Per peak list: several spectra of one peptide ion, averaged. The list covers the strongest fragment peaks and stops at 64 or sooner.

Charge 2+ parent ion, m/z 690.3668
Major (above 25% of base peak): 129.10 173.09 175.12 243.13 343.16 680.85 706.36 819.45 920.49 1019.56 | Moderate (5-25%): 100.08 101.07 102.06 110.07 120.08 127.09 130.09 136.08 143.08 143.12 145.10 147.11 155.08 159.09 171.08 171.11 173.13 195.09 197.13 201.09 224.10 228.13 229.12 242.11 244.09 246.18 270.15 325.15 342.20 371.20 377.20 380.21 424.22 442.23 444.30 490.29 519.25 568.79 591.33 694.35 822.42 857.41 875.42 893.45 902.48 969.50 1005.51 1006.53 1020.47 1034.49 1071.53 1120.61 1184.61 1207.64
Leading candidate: ATSTVTLDTLTEK
Confidence: 99%
PTMs: none | Elemental formula: C58H102N14O24 | Explained intensity: 48% | Bond coverage: 10 of 12 | Source protein: N(4)-acetylcytidine amidohydrolase (yqfB, P67603) | Position in protein: 57-69 | Stretches of unproven order: A1-T2, T11-E12
What each peak is: 920.49 (y8), 173.09 (b2), 343.16 (b4-H2O), 1019.56 (y9), 706.36 (y6), 819.45 (y7), 129.10 (y1-H2O), 145.10 (a2), 147.11 (y1), 1207.64 (y11), 377.20 (y3), 591.33 (y5), 1120.61 (y10), 242.11 (b3-H2O), 155.08 (b2-H2O), 442.23 (b5-H2O), 130.09 (y1-NH3), 229.12 (internal-LD), 490.29 (y4), 902.48 (y8-H2O), 102.06 (imm. E)

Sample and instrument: Material from Escherichia coli was analysed. Fragment ions were generated by HCD.